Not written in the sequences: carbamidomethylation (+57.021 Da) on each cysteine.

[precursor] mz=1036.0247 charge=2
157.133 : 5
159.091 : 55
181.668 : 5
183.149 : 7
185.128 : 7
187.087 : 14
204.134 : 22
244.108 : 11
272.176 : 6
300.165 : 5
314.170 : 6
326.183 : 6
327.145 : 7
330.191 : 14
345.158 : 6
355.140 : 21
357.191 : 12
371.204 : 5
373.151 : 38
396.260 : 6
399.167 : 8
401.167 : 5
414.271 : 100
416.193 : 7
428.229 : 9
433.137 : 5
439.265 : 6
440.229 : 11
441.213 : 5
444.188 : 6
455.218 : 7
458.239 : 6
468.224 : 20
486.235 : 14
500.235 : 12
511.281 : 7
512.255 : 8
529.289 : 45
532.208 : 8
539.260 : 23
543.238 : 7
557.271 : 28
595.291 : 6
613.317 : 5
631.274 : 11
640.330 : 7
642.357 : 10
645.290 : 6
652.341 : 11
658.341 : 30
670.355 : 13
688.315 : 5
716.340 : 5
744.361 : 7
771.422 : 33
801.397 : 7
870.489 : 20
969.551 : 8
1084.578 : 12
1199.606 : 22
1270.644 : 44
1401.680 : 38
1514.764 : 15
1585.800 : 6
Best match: EGWLALMADDVVIEDPIGK 99%
Modifications: none
Molecular formula: C93H147N21O30S
Theoretical neutral mass: 2070.0343 Da
Share of listed intensity explained: 79%
Backbone bonds with an ion: 14 of 18
Protein match: Conserved protein (Rv0760c, I6WZD7)
Residues whose order the peaks leave open: E1-W3, P16-I17, G18-K19
Peak labels:
157.133 : 5 [int. LA-CO]
159.091 : 55 [imm W]
181.668 : 5 [n/a]
183.149 : 7 [n/a]
185.128 : 7 [int. LA]
187.087 : 14 [n/a]
204.134 : 22 [y2]
244.108 : 11 [int. GW]
272.176 : 6 [n/a]
300.165 : 5 [n/a]
314.170 : 6 [int. DVV]
326.183 : 6 [n/a]
327.145 : 7 [n/a]
330.191 : 14 [n/a]
345.158 : 6 [a3]
355.140 : 21 [b3-H2O]
357.191 : 12 [int. GWL]
371.204 : 5 [int. WLA]
373.151 : 38 [b3]
396.260 : 6 [y4-H2O]
399.167 : 8 [n/a]
401.167 : 5 [int. ADDV]
414.271 : 100 [y4]
416.193 : 7 [n/a]
428.229 : 9 [int. GWLA]
433.137 : 5 [int. MADD]
439.265 : 6 [n/a]
440.229 : 11 [n/a]
441.213 : 5 [n/a]
444.188 : 6 [n/a]
455.218 : 7 [n/a]
458.239 : 6 [a4]
468.224 : 20 [b4-H2O]
486.235 : 14 [b4]
500.235 : 12 [n/a]
511.281 : 7 [y5-H2O]
512.255 : 8 [n/a]
529.289 : 45 [y5]
532.208 : 8 [n/a]
539.260 : 23 [b5-H2O]
543.238 : 7 [n/a]
557.271 : 28 [b5]
595.291 : 6 [n/a]
613.317 : 5 [n/a]
631.274 : 11 [n/a]
640.330 : 7 [y6-H2O]
642.357 : 10 [a6]
645.290 : 6 [n/a]
652.341 : 11 [b6-H2O]
658.341 : 30 [y6]
670.355 : 13 [b6]
688.315 : 5 [n/a]
716.340 : 5 [n/a]
744.361 : 7 [n/a]
771.422 : 33 [y7]
801.397 : 7 [b7]
870.489 : 20 [y8]
969.551 : 8 [y9]
1084.578 : 12 [y10]
1199.606 : 22 [y11]
1270.644 : 44 [y12]
1401.680 : 38 [y13]
1514.764 : 15 [y14]
1585.800 : 6 [y15]

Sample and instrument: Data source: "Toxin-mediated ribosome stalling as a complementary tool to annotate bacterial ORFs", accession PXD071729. The specimen is from Mycobacterium tuberculosis H37Rv. Digestion: trypsin. For these measurements the instrument was Orbitrap Eclipse.